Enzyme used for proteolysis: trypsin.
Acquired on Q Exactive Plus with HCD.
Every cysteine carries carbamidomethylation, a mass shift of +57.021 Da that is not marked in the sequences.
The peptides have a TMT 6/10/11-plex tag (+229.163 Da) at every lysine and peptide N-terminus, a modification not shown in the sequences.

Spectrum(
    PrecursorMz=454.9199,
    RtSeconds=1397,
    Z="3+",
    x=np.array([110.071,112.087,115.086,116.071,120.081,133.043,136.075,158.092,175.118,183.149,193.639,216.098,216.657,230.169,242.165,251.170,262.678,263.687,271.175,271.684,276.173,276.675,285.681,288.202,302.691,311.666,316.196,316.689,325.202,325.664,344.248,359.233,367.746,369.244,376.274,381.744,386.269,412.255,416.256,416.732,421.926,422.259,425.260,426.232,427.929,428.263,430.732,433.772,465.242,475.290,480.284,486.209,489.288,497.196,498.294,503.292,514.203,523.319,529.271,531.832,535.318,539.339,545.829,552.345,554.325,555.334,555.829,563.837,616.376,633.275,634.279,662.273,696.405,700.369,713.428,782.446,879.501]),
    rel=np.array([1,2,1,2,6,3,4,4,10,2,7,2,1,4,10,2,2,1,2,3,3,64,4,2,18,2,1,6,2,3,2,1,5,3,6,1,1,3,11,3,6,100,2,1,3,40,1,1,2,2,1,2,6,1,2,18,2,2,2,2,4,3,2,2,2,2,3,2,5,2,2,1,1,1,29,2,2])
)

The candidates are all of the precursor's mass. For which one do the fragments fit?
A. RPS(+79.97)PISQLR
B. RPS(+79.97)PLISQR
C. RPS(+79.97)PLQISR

Option A: RPS(+79.97)PISQLR.

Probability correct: 0.99
Matched peaks: {"112.09": "imm. R-NH3", "158.09": "y1-NH3", "175.12": "y1", "193.64": "b1^2", "216.10": "int(SQ)", "230.17": "whole tag", "242.17": "b2^2", "271.18": "y2-NH3", "276.68": "b3-H3PO4^2", "288.20": "y2", "325.20": "b4-H3PO4^2", "325.66": "b3^2", "381.74": "b5-H3PO4^2", "386.27": "b1", "416.26": "y3", "422.26": "precursor-H3PO4^3", "425.26": "b6-H3PO4^2", "426.23": "int(PISQ)", "430.73": "b5^2", "465.24": "b6-H2O^2", "489.29": "b7-H3PO4^2", "503.29": "y4", "529.27": "b7-H2O^2", "545.83": "b8-H3PO4^2", "552.35": "b3-H3PO4", "616.38": "y5", "696.41": "y6-NH3", "713.43": "y6", "782.45": "y7-H3PO4", "879.50": "y8-H3PO4"}